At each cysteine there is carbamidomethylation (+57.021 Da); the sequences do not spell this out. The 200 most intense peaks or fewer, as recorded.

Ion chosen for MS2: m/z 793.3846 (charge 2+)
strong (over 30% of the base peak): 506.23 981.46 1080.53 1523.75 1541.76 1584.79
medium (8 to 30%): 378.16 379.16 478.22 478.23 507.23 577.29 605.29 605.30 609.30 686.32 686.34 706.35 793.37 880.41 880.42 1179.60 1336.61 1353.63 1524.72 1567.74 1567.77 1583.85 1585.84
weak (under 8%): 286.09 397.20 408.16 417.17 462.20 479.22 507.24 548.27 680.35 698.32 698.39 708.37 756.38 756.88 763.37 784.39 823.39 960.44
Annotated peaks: 609.30 [y5], 708.37 [y6 +V], 823.39 [y7 +D], 880.41 [y8 +G], 981.46 [y9 +T], 1080.53 [y10 +V], 1179.60 [y11 +V], 506.23 [b5], 605.29 [b6 +V], 706.35 [b7 +T], 763.37 [b8 +G], 1336.61 [b13-H2O], 793.37 [p^2+], 507.23 [b5 iso1]
Plausible peptides:
  GADYVVTGDVTEFGR (99%)
Mass error: +8.0 ppm; Explained intensity: 32%; Bond coverage: 7 of 14; Precursor neutral mass: 1584.755 Da; Order not shown by the fragments: G1-Y4, T11-R15

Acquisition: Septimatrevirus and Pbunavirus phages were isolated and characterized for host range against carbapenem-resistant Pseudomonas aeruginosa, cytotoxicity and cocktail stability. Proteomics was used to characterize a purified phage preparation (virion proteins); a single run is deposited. Cleavage enzyme: trypsin. The mass spectrometer was timsTOF HT.